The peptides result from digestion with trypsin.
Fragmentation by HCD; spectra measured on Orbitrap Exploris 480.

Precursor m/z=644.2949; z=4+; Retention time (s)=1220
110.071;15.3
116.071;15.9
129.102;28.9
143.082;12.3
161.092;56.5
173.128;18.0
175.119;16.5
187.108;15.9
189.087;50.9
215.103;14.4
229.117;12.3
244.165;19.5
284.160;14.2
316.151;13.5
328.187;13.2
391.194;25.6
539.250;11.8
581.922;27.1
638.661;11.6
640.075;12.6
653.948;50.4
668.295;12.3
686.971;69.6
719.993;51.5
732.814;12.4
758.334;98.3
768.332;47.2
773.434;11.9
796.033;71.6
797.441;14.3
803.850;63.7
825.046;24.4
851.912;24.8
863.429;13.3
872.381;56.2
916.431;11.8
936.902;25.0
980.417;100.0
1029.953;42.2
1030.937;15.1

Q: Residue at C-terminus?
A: Arginine, written R.

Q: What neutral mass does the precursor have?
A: The value is 2573.150 Da, the product of (m/z − 1.00728) and 4.

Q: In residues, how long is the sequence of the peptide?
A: Length: 23 residues.

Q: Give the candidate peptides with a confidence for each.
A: TSLDVVSEHAAEEESARQEDSER - firm, 99%

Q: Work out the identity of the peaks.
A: H immonium = 110.071; internal AA = 143.082; a2 = 161.092; y1 = 175.119; internal VS = 187.108; b2 = 189.087; internal DV = 215.103; internal LD = 229.117; b3-H2O = 284.160; internal SLD = 316.151; internal LDV = 328.187; y3 = 391.194; y9 2+ = 539.250; y15 3+ = 581.922; y17 3+ = 653.948; y11 2+ = 668.295; y18 3+ = 686.971; y19 3+ = 719.993; y12 2+ = 732.814; y20 3+ = 758.334; y13 2+ = 768.332; y21 3+ = 796.033; y14 2+ = 803.850; y22 3+ = 825.046; y15 2+ = 872.381; y16 2+ = 936.902; y17 2+ = 980.417; y18 2+ = 1029.953

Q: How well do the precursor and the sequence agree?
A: The m/z calculates to 644.2942, so the error is +1.1 ppm.

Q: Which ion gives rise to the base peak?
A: m/z 980.417 is y17 2+: the last 17 residues (SEHAAEEESARQEDSER), charge 2+.

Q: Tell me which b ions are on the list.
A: b2.